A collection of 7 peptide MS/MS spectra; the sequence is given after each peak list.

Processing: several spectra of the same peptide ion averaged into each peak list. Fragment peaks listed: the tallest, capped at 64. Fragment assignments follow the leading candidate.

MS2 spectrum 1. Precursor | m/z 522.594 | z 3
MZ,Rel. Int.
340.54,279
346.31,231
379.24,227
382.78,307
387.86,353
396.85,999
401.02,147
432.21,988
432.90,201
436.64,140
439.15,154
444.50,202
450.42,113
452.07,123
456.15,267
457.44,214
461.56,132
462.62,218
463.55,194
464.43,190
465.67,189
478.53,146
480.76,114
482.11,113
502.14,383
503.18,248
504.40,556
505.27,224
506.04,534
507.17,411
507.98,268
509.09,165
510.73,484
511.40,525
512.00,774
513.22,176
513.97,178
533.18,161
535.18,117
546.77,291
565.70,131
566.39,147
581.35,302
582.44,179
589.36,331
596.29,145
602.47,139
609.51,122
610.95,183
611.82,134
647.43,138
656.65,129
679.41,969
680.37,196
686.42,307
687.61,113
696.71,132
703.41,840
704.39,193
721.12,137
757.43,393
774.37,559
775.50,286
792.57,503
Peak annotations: 346.31 y3, 589.36 y5, 703.41 y6, 774.37 y7, 387.86 y7++, 444.50 y8++, 566.39 b5, 679.41 b6, 792.57 b7, 396.85 b7++, 432.21 b8++, 610.95 b11++, 680.37 b6 13C, 704.39 y6 13C, 775.50 y7 13C
Assignment: [Dimethyl]-N[Deamidated]GHVEIIANDQGNR (99%)
Formula: C64H104N22O24

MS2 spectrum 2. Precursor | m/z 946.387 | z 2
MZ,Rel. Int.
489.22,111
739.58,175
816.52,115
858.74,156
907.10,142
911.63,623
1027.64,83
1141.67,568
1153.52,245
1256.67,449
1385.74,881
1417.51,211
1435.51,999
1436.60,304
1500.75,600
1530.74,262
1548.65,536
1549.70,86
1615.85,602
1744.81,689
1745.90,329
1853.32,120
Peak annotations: 1153.52 y10, 739.58 b8, 911.63 b10, 1141.67 b12, 1256.67 b13, 1385.74 b14, 1500.75 b15, 1615.85 b16, 1744.81 b17, 489.22 y4-H2O, 1435.51 y14-NH3, 1548.65 y15-NH3, 1436.60 y14-NH3 13C, 1549.70 y15-NH3 13C, 1745.90 b17 13C
Assignment: VK[Dimethyl]ALNGAGGDDDDEDDEE (90%)
Formula: C74H114N20O38

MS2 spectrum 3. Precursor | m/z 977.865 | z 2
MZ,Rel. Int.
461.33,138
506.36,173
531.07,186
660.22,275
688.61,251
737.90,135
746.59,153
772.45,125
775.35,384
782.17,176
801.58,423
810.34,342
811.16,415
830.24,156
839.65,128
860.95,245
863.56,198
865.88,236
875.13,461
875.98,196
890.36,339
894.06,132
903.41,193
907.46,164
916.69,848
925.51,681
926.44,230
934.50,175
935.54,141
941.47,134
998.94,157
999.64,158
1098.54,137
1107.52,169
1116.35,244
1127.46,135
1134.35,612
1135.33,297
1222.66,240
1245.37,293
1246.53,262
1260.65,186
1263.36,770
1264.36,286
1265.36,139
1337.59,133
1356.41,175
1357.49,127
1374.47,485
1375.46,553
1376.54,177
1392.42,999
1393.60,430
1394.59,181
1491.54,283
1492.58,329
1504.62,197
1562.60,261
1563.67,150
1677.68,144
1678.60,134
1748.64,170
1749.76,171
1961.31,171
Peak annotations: 531.07 b4, 660.22 b5, 775.35 b6, 890.36 b7, 1134.35 b9, 1677.68 b14, 1116.35 b9-H2O, 1135.33 b9 13C, 1678.60 b14 13C
Assignment: [Dimethyl]-EEDEEDDDEDEEAVMK (90%)
Formula: C76H115N17O41S
Protein match: PP2A regulatory subunit TAP46 (TAP46, Q8LDQ4)

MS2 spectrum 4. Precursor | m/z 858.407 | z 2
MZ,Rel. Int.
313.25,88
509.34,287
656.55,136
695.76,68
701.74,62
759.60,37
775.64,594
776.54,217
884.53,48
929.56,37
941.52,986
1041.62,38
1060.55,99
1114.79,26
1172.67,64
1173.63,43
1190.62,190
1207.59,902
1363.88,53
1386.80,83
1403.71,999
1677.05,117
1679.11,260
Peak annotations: 313.25 y2, 509.34 y4, 656.55 y5, 884.53 y7, 941.52 y8, 1060.55 b10, 1207.59 b11, 1403.71 b13, 929.56 b9-NH3, 1190.62 b11-NH3, 1386.80 b13-NH3
Assignment: EGNFDLVGNNFPVFF (90%)
Formula: C82H110N18O23

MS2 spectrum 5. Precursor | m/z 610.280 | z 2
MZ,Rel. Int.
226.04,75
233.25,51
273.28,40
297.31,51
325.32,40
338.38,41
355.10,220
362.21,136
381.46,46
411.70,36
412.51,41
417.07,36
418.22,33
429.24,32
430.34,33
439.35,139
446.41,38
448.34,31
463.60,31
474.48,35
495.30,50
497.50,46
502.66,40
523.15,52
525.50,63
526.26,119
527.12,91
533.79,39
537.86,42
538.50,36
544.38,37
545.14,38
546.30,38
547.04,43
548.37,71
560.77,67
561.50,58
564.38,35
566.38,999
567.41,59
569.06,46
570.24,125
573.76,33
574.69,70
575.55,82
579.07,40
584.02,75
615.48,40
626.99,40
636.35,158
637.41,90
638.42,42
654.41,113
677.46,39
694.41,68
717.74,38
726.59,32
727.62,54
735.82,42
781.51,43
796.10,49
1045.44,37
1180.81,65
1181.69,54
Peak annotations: 566.38 y4, 694.41 y5, 781.51 y6, 325.32 b3, 439.35 b4, 526.26 b5, 654.41 b6, 1045.44 b9, 548.37 y4-H2O, 677.46 y5-NH3, 636.35 b6-H2O, 297.31 a3, 567.41 y4 13C
Assignment: E[Glu->pyro-Glu]NVNSQPFM[Oxidation]R (99%)
Formula: C51H78N16O17S

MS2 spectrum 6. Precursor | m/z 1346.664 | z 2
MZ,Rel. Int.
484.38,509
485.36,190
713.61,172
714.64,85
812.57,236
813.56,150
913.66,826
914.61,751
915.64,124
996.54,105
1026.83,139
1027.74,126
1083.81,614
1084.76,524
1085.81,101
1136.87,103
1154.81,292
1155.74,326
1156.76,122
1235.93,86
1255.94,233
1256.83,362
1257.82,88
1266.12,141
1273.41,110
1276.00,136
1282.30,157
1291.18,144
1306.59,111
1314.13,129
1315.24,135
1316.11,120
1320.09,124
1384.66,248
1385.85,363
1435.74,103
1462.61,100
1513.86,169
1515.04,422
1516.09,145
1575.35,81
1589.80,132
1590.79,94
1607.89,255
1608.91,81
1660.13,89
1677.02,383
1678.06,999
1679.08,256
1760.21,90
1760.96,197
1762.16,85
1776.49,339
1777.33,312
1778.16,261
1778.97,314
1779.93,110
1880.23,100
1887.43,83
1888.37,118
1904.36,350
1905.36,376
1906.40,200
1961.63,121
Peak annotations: 813.56 y7, 1027.74 y9, 1084.76 y10, 1155.74 y11, 1256.83 y12, 1385.85 y13, 1515.04 y14, 1678.06 y15, 1778.97 b17, 1760.96 b17-H2O, 484.38 y4 or b5-H2O, 1085.81 y10 13C, 1156.76 y11 13C, 1257.82 y12 13C, 1516.09 y14 13C, 1679.08 y15 13C, 1779.93 b17 13C
Assignment: LEGDSATIQ[Deamidated]VYEETAGLTVN[Deamidated]DPVLR (99%)
Formula: C116H186N28O45
Protein match: V-type proton ATPase catalytic subunit A (VHA-A, O23654)

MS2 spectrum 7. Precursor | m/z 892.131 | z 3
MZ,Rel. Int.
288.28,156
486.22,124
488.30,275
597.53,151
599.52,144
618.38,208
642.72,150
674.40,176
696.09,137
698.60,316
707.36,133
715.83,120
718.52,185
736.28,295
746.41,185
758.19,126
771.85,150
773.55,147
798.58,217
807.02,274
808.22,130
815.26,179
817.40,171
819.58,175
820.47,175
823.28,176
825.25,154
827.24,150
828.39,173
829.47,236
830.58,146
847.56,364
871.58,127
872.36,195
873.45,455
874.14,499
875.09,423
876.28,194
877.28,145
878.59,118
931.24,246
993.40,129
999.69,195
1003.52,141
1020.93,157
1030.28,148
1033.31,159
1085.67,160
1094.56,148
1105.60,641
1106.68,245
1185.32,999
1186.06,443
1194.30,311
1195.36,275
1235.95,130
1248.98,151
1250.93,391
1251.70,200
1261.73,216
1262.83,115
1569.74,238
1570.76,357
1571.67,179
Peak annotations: 288.28 y2, 488.30 y4, 718.52 y6, 1105.60 y9, 1261.73 y11, 696.09 y12++, 486.22 b5, 707.36 b13++, 736.28 b14++, 1569.74 b15, 1194.30 b22++, 1250.93 b23++, 828.39 y7-H2O, 829.47 y7-NH3, 878.59 b9-H2O, 1185.32 b22-H2O++, 599.52 b6 or y5-H2O, 698.60 b7 or b13-H2O++, 830.58 y7-NH3 13C, 1106.68 y9 13C, 1262.83 y11 13C
Assignment: [Dimethyl]-ITDGALVVVDC[Carbamidomethyl]IEGVC[Carbamidomethyl]VQTETVLR (90%)
Formula: C114H196N30O39S2
Protein match: Elongation factor 2 (LOS1, Q9ASR1)

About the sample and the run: The sample was taken from Arabidopsis thaliana. Method used for fragmentation: CID. Fragment m/z values are accurate only to about 0.5.